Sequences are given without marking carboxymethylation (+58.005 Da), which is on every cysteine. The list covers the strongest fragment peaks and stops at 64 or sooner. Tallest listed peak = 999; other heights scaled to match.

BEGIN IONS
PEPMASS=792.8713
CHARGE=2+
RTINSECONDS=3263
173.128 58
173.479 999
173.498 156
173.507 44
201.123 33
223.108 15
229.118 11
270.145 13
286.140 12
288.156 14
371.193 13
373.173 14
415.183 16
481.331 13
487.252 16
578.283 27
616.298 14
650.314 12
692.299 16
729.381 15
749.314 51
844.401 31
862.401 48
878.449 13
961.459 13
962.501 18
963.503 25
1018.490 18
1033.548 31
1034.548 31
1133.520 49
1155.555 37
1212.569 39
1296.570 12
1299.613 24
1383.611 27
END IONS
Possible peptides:
1. GDISGPDVDIEGPEGK - probable, 90%
Chemical formula: C66H105N17O28; Theoretical neutral mass: 1583.7315 Da; Mass error: -2.2 ppm; Share of listed intensity explained: 12%; Bonds covered: 7 of 15; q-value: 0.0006; Precursor neutral mass: 1583.728 Da
Peak annotations: {"b3": 286.14, "b4": 373.17, "y5": 487.25, "y11^2+": 578.28, "y6": 616.30, "y13^2+": 650.31, "y7": 729.38, "y8": 844.40, "y11": 1155.56, "y12": 1212.57, "y13": 1299.61}

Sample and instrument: Sample from Sus scrofa. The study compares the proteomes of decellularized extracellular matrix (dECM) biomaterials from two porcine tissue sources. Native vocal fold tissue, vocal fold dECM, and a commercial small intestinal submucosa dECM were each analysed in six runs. Recorded for this sample: material: vocal fold; treatment: native (not decellularized). Proteins were digested with trypsin. The mass spectrometer was Orbitrap Fusion.